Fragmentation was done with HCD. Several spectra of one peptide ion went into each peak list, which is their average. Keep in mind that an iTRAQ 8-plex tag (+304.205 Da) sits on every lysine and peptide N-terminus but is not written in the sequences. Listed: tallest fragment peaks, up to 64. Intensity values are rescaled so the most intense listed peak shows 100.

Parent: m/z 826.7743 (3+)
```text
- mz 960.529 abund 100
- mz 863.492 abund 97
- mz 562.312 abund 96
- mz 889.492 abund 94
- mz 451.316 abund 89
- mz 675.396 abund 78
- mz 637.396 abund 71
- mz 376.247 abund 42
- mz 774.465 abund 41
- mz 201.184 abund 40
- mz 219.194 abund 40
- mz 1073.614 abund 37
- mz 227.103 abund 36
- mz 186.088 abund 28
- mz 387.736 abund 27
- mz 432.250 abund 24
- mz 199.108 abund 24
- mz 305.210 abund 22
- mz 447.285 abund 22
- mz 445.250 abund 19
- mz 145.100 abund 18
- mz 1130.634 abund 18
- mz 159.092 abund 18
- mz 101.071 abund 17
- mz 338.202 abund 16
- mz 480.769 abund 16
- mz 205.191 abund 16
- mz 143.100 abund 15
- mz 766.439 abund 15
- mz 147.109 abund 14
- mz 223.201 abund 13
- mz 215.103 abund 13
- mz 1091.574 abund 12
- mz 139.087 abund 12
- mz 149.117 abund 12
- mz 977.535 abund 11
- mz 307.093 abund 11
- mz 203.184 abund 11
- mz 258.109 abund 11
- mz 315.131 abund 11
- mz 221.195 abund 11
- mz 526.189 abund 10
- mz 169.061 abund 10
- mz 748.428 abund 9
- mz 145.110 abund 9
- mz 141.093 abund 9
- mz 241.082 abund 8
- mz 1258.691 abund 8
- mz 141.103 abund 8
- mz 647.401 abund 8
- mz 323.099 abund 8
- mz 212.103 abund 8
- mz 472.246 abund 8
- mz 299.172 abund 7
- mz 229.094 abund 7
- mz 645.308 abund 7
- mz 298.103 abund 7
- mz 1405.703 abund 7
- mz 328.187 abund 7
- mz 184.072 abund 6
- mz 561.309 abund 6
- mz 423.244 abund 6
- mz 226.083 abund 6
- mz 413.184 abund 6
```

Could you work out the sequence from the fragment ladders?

Since the precursor at m/z 826.7743 has charge 3+, its neutral mass is 2477.301 Da.

The y series is read from the C-terminus and starts from water plus a proton (19.018):
y1 451.316: +432.298 = K(+304.21)
y2 637.396: +186.080 = W
y3 766.439: +129.043 = E
y4 863.492: +97.053 = P
y5 977.535: +114.043 = N
y6 1091.574: +114.039 = N
y(n) 1405.703: +314.129 = possibly Q + W (order not shown)
Mass difference, last y ion to MH+: 1072.61 = a gap, not read here

b ions in order from the N-terminus, measured from a proton (1.007):
b1 376.247: +375.240 = A with the terminal +304.21
b2 447.285: +71.038 = A
b3 562.312: +115.027 = D
b4 675.396: +113.084 = L/I
b5 774.465: +99.069 = V
b6 889.492: +115.027 = D
b7 960.529: +71.037 = A
b8 1073.614: +113.085 = L/I
b9 1130.634: +57.020 = G
b10 1258.691: +128.057 = Q

Joining the ladders at b 1258.691 and y 1091.574: 129.05 = E

The peptide assignment is AADLVDALGQENNPEWK, for which the calculated mass is 2477.301 Da. Caveat: nothing in these steps tells L from I.

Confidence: 99%
Matched peaks: imm. Q at 101.071, imm. W at 159.092, GQ internal at 186.088, PE-CO internal at 199.108, NP internal at 212.103, VD internal at 215.103, PE internal at 227.103, NN internal at 229.094, QE internal at 258.109, LGQ internal at 299.172, cleaved tag at 305.210, GQE internal at 315.131, DLV internal at 328.187, b1 at 376.247, PEW internal at 413.184, y4-H2O²⁺ at 423.244, y4²⁺ at 432.250, b2 at 447.285, y1 at 451.316, b3 at 562.312, y2 at 637.396, a4 at 647.401, b4 at 675.396, y3-H2O at 748.428, y3 at 766.439, b5 at 774.465, y4 at 863.492, b6 at 889.492, b7 at 960.529, y5 at 977.535, b8 at 1073.614, y6 at 1091.574, b9 at 1130.634, b10 at 1258.691, y9 at 1405.703